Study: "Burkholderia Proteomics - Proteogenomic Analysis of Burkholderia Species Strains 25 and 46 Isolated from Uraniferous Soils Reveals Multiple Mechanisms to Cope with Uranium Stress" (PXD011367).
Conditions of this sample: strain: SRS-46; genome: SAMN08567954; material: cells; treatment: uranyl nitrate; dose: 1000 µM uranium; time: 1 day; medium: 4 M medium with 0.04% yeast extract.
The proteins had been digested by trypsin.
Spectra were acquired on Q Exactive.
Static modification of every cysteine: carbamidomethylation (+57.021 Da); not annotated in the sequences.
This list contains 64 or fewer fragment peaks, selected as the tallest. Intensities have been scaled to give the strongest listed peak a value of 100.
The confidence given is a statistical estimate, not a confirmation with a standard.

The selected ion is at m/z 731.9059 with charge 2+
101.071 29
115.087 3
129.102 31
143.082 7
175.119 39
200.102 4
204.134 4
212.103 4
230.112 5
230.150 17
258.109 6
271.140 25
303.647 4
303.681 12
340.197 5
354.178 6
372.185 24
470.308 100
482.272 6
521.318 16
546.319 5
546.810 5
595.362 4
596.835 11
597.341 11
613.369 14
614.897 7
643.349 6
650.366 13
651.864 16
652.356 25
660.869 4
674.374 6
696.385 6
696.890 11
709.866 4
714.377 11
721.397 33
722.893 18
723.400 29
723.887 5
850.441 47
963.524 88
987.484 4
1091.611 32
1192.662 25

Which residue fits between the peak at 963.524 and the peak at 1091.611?
The gap equals 128.087 and corresponds to lysine (K), which has a residue mass of 128.095.

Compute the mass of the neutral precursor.
It comes to 1461.797 Da, via (m/z − 1.00728) × 2.

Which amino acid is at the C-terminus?
Arginine [R].

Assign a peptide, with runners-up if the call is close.
AAQTKLEAEFAKR, 99%

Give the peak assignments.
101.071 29 immonium Q
115.087 3 a2
129.102 31 ?
143.082 7 b2
175.119 39 y1
200.102 4 int(AQ)
204.134 4 ?
212.103 4 int(QT-18)
230.112 5 int(QT)
230.150 17 int(TK)
258.109 6 ?
271.140 25 b3
303.647 4 ?
303.681 12 ?
340.197 5 ?
354.178 6 b4-18
372.185 24 b4
470.308 100 ?
482.272 6 y8^2
521.318 16 y4
546.319 5 y9^2
546.810 5 ?
595.362 4 b6-18
596.835 11 y10^2
597.341 11 y10^2 M+1
613.369 14 b6
614.897 7 ?
643.349 6 ?
650.366 13 y5
651.864 16 y11-18^2
652.356 25 y11-17^2
660.869 4 y11^2
674.374 6 ?
696.385 6 y12^2
696.890 11 ?
709.866 4 ?
714.377 11 ?
721.397 33 y6
722.893 18 parent-18^2
723.400 29 parent-17^2
723.887 5 ?
850.441 47 y7
963.524 88 y8
987.484 4 ?
1091.611 32 y9
1192.662 25 y10

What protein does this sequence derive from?
Outer membrane family protein (DM43_4044, A0AA88Z1N8, Burkholderia cepacia), residues 50 to 62; number of other genes with the same peptide: 9.

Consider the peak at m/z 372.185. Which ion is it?
It is b4 at m/z 372.185: the first 4 residues (AAQT), charge 1+.

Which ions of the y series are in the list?
y1, y4, y5, y6, y7, y8, y9, y10, y11 and y12.